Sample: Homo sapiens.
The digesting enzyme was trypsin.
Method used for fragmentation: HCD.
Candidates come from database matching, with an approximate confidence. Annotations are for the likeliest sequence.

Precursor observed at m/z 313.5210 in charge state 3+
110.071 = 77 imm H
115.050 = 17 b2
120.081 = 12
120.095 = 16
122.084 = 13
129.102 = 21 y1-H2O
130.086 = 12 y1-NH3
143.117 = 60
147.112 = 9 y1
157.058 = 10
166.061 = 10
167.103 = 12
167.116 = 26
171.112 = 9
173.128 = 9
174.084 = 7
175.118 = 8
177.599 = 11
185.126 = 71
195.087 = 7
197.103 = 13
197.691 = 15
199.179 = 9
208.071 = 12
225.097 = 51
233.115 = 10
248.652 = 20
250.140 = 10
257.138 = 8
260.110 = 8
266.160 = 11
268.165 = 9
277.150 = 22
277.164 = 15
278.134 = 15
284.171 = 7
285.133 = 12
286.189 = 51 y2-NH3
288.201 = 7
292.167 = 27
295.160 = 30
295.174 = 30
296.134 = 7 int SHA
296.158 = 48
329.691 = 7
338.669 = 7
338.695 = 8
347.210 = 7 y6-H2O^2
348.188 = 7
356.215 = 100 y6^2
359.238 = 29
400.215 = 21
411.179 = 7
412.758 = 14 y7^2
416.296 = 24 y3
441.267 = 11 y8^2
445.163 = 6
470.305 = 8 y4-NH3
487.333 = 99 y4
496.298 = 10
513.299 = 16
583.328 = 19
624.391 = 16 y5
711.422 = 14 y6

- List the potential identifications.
  GGLSHALRK
Probability correct: 99%

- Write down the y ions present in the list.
  y1, y3, y4, y5, y6, y7 and y8.

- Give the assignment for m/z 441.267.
  The annotation at m/z 441.267 is y8^2, which stands for the last 8 residues (GLSHALRK), charge 2+.

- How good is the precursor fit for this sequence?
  -4.9 ppm, based on a calculated m/z of 313.5225.